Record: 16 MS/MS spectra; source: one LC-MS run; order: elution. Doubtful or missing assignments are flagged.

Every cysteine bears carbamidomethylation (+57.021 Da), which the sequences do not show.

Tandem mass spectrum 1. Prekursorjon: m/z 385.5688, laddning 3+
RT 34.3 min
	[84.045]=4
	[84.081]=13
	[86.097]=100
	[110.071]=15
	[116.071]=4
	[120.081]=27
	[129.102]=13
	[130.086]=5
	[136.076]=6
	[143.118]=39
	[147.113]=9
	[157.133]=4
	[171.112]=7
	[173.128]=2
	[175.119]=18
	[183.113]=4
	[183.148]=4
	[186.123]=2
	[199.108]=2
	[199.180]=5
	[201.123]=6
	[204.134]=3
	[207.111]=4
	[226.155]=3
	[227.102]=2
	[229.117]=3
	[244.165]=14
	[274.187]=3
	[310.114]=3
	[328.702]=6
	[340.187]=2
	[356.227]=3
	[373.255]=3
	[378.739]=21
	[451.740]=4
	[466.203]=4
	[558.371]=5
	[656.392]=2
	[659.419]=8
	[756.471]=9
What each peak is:
immonium E-H2O 84.045
immonium K-NH3 84.081
immonium L/I 86.097
b2^2 129.102
y1 175.119
internal-PEL 340.187
Candidate: KKQQKPELR (prob. 30%)

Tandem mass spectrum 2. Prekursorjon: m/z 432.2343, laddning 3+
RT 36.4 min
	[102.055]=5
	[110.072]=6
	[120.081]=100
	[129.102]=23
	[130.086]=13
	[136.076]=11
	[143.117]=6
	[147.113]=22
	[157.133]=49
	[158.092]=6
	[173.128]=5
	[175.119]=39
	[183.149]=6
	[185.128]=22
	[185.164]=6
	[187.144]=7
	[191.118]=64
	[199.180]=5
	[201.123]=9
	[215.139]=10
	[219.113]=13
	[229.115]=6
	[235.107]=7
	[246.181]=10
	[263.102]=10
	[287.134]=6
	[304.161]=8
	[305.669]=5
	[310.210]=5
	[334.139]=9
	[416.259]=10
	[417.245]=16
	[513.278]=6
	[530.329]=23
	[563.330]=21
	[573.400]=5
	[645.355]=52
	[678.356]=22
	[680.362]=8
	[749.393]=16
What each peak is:
immonium E 102.055
y1-NH3 158.092
y1 175.119
b5^2 305.669
b4 513.278
Candidate: NLREPIGPDQR (prob. 75%)

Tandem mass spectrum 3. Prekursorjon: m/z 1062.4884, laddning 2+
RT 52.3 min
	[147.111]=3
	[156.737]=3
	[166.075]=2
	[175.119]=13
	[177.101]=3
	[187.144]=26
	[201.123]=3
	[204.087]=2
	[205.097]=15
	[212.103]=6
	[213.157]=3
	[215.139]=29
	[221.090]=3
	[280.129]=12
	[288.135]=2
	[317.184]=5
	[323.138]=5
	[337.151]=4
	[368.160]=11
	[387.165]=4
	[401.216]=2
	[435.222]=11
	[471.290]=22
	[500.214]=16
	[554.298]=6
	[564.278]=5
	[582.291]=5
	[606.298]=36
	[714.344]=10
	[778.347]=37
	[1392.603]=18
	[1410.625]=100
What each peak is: no ion series assigned
Candidate: none found

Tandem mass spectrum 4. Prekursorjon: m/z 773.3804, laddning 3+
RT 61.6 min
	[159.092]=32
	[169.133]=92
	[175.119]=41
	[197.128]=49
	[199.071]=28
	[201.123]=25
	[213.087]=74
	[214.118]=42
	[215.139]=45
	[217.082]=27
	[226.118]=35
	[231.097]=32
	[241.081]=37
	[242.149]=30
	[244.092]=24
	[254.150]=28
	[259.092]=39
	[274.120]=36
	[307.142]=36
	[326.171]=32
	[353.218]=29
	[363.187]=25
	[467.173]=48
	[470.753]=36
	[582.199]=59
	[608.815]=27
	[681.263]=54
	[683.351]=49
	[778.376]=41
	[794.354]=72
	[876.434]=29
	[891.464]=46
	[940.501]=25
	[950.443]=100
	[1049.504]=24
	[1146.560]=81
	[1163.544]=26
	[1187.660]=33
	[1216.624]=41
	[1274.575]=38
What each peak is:
a2 215.139
internal-PVG 254.150
y2 307.142
b3-H2O 353.218
y3 467.173
y4 582.199
y5 681.263
b6-NH3 683.351
y6 794.354
y8 950.443
y9 1049.504
y10 1146.560
Candidate: ELKESLQDTQPVGVLVDCCK (prob. 90%)

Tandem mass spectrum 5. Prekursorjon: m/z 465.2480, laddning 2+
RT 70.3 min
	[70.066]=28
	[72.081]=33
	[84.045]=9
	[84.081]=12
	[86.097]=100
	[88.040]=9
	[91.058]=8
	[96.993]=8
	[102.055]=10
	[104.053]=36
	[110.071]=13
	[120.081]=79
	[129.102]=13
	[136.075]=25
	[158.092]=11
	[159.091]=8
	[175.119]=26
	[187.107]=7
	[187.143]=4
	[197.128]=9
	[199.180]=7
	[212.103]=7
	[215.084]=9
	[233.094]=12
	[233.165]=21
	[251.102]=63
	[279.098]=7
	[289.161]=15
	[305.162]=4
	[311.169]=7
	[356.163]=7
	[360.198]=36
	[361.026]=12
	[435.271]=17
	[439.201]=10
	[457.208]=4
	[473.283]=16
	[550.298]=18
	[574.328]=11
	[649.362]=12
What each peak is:
a1 84.045
immonium L/I 86.097
immonium M 104.053
y1-NH3 158.092
y1 175.119
a2 197.128
y3 289.161
b3 356.163
y4 360.198
b4-H2O 439.201
b4 457.208
y5 473.283
y6 574.328
Candidate: [Gln->pyro-Glu]-QLMTLAGGR (prob. 99%)

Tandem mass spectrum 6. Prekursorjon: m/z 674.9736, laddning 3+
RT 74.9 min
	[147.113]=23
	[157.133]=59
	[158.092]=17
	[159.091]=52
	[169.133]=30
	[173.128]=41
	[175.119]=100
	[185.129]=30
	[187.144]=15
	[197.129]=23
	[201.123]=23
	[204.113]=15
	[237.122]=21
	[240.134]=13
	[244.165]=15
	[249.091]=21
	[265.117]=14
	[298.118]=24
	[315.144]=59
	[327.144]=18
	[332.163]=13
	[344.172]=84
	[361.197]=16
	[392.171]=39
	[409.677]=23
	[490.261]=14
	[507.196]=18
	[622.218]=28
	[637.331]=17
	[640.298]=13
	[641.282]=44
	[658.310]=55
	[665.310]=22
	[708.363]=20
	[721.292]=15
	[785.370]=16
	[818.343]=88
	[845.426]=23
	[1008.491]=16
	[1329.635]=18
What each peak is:
y1-NH3 158.092
y1 175.119
a2 201.123
y3 392.171
y7^2 409.677
y4 507.196
y5 622.218
y6 721.292
b7 785.370
y7 818.343
Candidate: LDQEDALLGSYPVDDGCR (prob. 90%)

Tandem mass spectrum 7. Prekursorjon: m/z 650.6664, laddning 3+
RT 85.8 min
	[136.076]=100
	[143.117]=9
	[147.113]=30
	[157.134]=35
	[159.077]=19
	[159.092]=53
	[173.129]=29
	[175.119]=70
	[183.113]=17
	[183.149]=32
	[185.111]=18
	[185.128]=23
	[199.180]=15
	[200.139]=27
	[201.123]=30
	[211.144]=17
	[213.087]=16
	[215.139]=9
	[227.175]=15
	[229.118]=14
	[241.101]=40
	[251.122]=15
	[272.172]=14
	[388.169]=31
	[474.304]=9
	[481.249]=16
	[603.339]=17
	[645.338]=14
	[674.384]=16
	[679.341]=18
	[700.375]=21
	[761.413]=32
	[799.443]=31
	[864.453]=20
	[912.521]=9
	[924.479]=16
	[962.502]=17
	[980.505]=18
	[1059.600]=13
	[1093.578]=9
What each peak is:
immonium Y 136.076
a2 157.134
y1 175.119
b2 185.128
y4 474.304
y6 674.384
y7 761.413
y8 924.479
Candidate: ALTDPIQGTEYSAESLVR (prob. 90%)

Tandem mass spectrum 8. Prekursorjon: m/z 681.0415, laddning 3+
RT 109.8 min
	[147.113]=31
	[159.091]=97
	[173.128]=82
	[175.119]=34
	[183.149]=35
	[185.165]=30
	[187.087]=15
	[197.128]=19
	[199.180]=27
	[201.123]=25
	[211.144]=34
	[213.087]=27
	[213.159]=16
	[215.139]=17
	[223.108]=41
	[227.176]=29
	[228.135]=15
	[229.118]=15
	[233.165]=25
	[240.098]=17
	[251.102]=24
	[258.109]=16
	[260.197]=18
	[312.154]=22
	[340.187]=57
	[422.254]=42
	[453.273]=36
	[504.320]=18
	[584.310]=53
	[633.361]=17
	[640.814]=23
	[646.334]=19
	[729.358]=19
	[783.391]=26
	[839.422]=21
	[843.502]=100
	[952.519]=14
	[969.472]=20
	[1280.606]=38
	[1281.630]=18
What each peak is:
y1 147.113
immonium W 159.091
b2-H2O 240.098
b2 258.109
y2 260.197
internal-PLE 340.187
y7^2 422.254
internal-PLEI 453.273
y4 504.320
internal-PLEIM 584.310
y5 633.361
b7-NH3 839.422
y7 843.502
Candidate: EQIKLDEGWVPLEIMIK (prob. 90%)

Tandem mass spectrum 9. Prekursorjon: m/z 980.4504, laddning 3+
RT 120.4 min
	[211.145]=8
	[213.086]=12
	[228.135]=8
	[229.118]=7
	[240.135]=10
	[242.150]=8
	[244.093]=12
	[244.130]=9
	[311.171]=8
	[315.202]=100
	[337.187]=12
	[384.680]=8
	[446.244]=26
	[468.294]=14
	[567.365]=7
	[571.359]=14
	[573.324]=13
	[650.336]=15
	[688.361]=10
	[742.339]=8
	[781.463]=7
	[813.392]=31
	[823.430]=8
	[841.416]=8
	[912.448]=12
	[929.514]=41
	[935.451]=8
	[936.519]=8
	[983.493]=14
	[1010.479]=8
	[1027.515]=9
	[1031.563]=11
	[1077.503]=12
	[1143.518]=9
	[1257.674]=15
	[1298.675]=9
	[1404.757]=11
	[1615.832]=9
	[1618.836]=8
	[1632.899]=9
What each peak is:
internal-PI 211.145
y3 315.202
y4 446.244
y6 650.336
b7-NH3 742.339
y7 813.392
b8-NH3 841.416
y8 912.448
y9 983.493
y10 1143.518
Candidate: NGPIYDVVWNSSSTEFCAVYGFMPAK (prob. 90%)

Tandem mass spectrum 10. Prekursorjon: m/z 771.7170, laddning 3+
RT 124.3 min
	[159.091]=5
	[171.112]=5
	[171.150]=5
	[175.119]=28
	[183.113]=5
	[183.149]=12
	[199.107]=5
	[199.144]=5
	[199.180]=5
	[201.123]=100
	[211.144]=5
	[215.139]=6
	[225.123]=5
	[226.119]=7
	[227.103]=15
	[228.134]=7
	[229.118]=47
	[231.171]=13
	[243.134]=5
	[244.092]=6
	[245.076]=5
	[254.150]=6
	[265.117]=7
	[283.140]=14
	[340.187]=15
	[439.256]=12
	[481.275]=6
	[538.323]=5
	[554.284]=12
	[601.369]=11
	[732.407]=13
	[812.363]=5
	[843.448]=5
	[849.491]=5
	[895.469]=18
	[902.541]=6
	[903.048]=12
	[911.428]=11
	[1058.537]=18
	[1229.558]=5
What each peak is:
internal-GL 171.112
y1 175.119
a2 201.123
internal-IE-CO 215.139
internal-IE-H2O 225.123
internal-NL 228.134
b2 229.118
internal-IE 243.134
internal-DAG 244.092
y5 601.369
y6 732.407
y7 895.469
y8 1058.537
Candidate: DIVDAGLAGDTNLYYMALIER (prob. 90%)

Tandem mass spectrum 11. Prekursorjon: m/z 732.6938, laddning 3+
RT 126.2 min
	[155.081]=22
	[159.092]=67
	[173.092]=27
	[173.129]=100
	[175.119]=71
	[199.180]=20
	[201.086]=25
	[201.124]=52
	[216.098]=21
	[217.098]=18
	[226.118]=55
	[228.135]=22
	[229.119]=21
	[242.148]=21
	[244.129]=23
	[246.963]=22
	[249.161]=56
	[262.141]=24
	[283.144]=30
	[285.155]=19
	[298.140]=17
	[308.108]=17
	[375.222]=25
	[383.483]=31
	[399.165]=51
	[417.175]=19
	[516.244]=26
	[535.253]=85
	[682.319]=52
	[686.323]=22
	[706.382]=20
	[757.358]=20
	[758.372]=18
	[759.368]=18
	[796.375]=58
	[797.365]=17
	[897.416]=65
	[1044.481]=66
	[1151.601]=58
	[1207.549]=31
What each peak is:
a2 173.092
b2 201.086
y2-H2O 244.129
y2 262.141
y3 375.222
b4-H2O 417.175
b5-H2O 516.244
y4 535.253
y5 682.319
b8-H2O 759.368
y6 796.375
y7 897.416
y8 1044.481
y9 1207.549
Candidate: EAFSVVGSVLYFTNFCLDK (prob. 99%)

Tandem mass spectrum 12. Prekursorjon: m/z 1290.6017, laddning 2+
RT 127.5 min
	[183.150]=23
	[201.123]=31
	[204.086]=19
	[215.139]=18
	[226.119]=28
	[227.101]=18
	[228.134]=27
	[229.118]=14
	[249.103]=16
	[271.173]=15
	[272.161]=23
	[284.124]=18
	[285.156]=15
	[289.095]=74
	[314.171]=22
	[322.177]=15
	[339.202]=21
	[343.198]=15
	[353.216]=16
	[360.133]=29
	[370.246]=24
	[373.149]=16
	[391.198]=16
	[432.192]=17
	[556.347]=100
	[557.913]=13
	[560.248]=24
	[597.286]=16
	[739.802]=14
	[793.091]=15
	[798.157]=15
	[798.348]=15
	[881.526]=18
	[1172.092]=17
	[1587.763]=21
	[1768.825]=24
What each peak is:
b2 201.123
b3 272.161
y4 343.198
b4 432.192
b5 560.248
Candidate: SLACQPISFSGFGAEDDDLGGLGLGP (prob. 60%)

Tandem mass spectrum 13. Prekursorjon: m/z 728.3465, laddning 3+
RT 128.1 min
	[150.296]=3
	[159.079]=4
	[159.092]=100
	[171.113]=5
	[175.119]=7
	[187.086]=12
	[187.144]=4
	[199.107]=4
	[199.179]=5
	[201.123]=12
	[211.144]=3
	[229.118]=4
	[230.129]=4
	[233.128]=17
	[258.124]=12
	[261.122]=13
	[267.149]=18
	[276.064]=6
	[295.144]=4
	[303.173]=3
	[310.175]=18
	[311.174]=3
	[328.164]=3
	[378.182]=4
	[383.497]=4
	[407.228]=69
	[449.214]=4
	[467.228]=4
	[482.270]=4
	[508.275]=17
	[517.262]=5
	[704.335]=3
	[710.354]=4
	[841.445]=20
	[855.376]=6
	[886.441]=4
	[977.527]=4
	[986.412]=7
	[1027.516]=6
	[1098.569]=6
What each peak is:
immonium W 159.092
internal-VA 171.113
internal-TP 199.107
internal-AW-CO 230.129
internal-PY-CO 233.128
internal-AW 258.124
internal-PY 261.122
a2 267.149
internal-CD 276.064
b2 295.144
y2 310.175
b3-H2O 378.182
y3 407.228
b4-H2O 449.214
b4 467.228
y4 508.275
y6-H2O 710.354
y7 841.445
b7 855.376
b8 986.412
y8 1027.516
y9 1098.569
Candidate: FFTAICDMVAWLGYTPYK (prob. 90%)

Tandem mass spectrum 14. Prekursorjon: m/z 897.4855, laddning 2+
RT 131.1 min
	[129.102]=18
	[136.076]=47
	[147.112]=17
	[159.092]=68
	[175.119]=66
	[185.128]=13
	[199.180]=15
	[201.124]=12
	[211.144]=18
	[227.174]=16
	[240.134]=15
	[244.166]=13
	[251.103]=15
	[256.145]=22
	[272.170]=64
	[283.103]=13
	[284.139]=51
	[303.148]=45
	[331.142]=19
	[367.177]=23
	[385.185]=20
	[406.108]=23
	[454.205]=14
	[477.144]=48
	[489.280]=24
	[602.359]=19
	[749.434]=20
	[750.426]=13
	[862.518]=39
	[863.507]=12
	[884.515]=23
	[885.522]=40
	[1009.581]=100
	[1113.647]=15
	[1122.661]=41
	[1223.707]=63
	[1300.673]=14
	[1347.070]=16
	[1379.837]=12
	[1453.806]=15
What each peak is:
immonium W 159.092
y1 175.119
internal-PWT-H2O 367.177
internal-PWT 385.185
y4 489.280
y5 602.359
y6 749.434
y7 862.518
y8 1009.581
y9 1122.661
y10 1223.707
Candidate: AESPWTIFLFLSNLR (prob. 99%)

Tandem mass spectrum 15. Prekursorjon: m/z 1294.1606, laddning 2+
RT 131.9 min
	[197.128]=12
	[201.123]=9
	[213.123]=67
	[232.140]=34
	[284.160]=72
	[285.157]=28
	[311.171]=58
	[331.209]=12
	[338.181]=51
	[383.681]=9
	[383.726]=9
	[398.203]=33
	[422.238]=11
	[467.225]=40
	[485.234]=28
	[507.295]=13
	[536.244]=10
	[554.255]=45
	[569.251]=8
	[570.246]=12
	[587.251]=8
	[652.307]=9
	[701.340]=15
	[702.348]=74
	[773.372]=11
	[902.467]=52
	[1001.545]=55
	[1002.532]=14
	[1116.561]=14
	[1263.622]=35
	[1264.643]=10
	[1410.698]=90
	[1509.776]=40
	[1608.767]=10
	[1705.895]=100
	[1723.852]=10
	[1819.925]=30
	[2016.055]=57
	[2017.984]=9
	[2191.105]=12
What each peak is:
internal-PV 197.128
internal-SI 201.123
b2 213.123
y2 232.140
b3 284.160
internal-VAN 285.157
internal-PVN 311.171
y3 331.209
b4 398.203
b5-H2O 467.225
b5 485.234
internal-PVNPV 507.295
b6-H2O 554.255
y7 702.348
y9 902.467
y10 1001.545
y11 1116.561
y12 1263.622
y13 1410.698
y14 1509.776
y16 1705.895
y17 1819.925
y19 2016.055
Candidate: [Acetyl]-AVANSSPVNPVVFFDVSIGGQEVGR (prob. 99%)

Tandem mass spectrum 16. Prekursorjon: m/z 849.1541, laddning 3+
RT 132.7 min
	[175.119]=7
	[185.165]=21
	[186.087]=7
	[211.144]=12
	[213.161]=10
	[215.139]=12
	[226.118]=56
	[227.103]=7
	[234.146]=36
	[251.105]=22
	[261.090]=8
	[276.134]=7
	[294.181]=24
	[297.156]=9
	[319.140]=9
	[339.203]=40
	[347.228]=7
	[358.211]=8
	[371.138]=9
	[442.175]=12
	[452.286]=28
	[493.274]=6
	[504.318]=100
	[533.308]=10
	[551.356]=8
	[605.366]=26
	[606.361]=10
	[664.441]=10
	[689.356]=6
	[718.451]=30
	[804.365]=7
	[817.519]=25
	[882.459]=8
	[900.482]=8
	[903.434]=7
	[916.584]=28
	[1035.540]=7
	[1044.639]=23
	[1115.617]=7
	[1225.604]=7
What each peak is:
a2 185.165
internal-NA 186.087
internal-LP 211.144
b2 213.161
internal-LT 215.139
internal-PQ 226.118
y2 294.181
internal-FGN 319.140
internal-LPQ 339.203
internal-PLF 358.211
internal-LPQL 452.286
y4 504.318
b5 551.356
y5 605.366
y12-H2O^2 606.361
b6 664.441
y6 718.451
y7 817.519
y8 916.584
y10 1044.639
Candidate: VLPQLLTAFEFGNAGAVVLTPLFK (prob. 90%)

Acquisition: The sample was taken from Homo sapiens. Cells lysed in urea/thiourea/CHAPS buffer, proteins stacked in acrylamide gel, in-gel trypsin digestion; label-free LC-MS on Ultimate 3000 RSLC with 2 h gradient and Q Exactive Plus, data-dependent top10; MaxQuant LFQ. Sample details: strain: VM-CUB-1; material: cultured cells; genotype: HDAC5 overexpression (lentiviral); health: urothelial carcinoma; medium: DMEM GlutaMAX with 10% fetal calf serum. Protease for the digest: trypsin. Peptides were fragmented with HCD.